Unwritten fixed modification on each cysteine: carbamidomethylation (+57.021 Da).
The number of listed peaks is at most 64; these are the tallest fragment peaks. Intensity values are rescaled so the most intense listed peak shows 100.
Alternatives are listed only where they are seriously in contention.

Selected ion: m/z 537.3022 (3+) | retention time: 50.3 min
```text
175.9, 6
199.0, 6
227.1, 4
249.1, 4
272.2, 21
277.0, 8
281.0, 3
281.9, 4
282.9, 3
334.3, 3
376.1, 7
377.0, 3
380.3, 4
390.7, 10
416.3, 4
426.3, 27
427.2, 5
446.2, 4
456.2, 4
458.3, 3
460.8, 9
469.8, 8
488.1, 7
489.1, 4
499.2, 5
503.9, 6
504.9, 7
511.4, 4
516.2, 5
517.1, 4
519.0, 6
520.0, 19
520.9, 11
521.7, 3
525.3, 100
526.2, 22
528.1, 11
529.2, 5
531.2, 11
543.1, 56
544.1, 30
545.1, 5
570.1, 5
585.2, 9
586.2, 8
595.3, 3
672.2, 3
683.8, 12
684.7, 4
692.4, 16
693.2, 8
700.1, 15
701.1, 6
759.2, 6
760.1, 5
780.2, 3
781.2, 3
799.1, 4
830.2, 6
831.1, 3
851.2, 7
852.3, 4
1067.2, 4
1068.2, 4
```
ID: LIGATNPLASEPGTIR - low; IIGATNPLASEPGTIR - low
Mass alone cannot separate the I and L versions.
Precursor neutral mass: 1608.885 Da
Matched peaks for the first candidate:
446.2	y4
543.1	y5
272.2	y5^2
672.2	y6
759.2	y7
830.2	y8
692.4	y14^2
227.1	b2
456.2	b5
570.1	b6
780.2	b8
390.7	b8^2
851.2	b9
426.3	b9^2
460.8	b10-18^2
525.3	b11-18^2
199.0	a2
683.8	y14-17^2 or y14-18^2
531.2	prec-18^3
831.1	y8 isotope
852.3	b9 isotope

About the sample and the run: enzyme=trypsin. The fragmentation method was CID. Low-resolution MS/MS; allow 0.5 m/z on fragment masses.